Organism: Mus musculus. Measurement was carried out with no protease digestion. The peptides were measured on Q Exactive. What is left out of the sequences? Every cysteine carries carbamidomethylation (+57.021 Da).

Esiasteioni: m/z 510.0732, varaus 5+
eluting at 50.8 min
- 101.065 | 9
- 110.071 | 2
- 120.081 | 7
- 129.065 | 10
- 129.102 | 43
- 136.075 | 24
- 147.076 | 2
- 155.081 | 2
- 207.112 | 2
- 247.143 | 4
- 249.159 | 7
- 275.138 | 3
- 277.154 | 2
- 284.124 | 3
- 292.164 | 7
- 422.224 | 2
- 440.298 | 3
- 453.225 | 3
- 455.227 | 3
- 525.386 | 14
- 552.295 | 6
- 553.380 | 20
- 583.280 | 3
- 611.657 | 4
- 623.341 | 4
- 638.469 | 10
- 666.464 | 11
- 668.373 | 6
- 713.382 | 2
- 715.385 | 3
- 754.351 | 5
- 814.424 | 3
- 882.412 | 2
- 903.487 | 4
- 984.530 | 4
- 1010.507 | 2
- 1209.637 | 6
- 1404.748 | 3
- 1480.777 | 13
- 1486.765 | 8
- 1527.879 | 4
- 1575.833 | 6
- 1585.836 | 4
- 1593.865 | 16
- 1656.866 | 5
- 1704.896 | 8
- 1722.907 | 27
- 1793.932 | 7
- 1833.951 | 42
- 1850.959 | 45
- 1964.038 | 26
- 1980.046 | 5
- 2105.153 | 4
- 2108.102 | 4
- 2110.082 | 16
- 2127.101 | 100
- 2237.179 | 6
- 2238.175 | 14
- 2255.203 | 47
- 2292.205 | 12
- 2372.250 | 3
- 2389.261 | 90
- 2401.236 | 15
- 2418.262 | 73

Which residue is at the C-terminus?
F = phenylalanine.

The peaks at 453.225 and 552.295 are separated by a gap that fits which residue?
The interval measures 99.070 and matches valine (V), residue mass 99.068.

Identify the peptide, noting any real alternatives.
GAYKYIQELWRKKQSDVMRF
ID confidence: 99%
Other candidates: none in contention

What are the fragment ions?
453.225 -> y3; 552.295 -> y4; 754.351 -> y6; 882.412 -> y7; 1010.507 -> y8; 1480.777 -> y11; 1593.865 -> y12; 1722.907 -> y13; 1850.959 -> y14; 1964.038 -> y15; 2127.101 -> y16; 2255.203 -> y17; 2418.262 -> y18; 1209.637 -> y18^2; 129.065 -> b2; 583.280 -> b5; 1575.833 -> y12-H2O; 1704.896 -> y13-H2O; 1833.951 -> y14-NH3; 2110.082 -> y16-NH3; 2237.179 -> y17-H2O; 2238.175 -> y17-NH3; 2401.236 -> y18-NH3; 249.159 -> int(YI-CO); 277.154 -> int(YI); 292.164 -> int(YK); 455.227 -> int(YKY); 120.081 -> immonium F; 136.075 -> immonium Y